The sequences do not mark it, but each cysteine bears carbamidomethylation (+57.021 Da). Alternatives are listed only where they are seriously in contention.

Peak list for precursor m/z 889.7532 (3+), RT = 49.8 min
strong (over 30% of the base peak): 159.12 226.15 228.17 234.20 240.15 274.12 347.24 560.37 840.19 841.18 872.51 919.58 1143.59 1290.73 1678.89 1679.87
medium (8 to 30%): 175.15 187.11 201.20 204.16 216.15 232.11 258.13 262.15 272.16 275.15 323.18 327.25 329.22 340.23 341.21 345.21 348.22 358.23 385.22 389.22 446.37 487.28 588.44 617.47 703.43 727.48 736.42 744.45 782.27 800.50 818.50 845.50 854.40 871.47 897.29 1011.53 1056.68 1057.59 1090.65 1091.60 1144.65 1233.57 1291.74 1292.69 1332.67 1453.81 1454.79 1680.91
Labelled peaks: 216.15 y2-18, 234.20 y2, 240.15 b3-18, 258.13 b3, 329.22 y3-18, 347.24 y3, 446.37 y4, 560.37 y15(3+), 588.44 y6, 703.43 y7, 727.48 y13(2+), 744.45 b8-18, 800.50 y8-18, 818.50 y8, 840.19 y15(2+), 897.29 y16(2+), 919.58 y9, 1056.68 y10, 1057.59 y10+i, 1143.59 y11, 1144.65 y11+i, 1290.73 y12, 1291.74 y12+i, 1453.81 y13, 1454.79 y13+i, 1678.89 y15, 1679.87 y15+i
Top candidate: GSICADGTINPQYFSHTDDAAVLSK
Certainty: 0.99
Formula: C114H175N31O41S
Calculated monoisotopic mass: 2666.2282 Da
Share of listed intensity explained: 49%
Bonds covered: 14 of 24
Protein: Choline dehydrogenase, putative (Tb10.70.7840, Q38CJ1)
Residues: 393-417
Measured neutral mass: 2666.238 Da
Stretches of unproven order: G1-I3, C4-I9, P11-Q12, S24-K25

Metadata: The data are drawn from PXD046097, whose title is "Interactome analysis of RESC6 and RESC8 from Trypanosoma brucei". The sample derives from Trypanosoma brucei. Sample details: strain: procyclic form 29-13; material: mitochondrial extract; extract: streptavidin pulldown of biotinylated proteins; genotype: RESC8-TurboID, RESC14 RNAi. Protease: trypsin. Recorded with HCD fragmentation (instrument: Orbitrap Fusion Lumos). Fragment masses are of low resolution, good to about 0.5 m/z.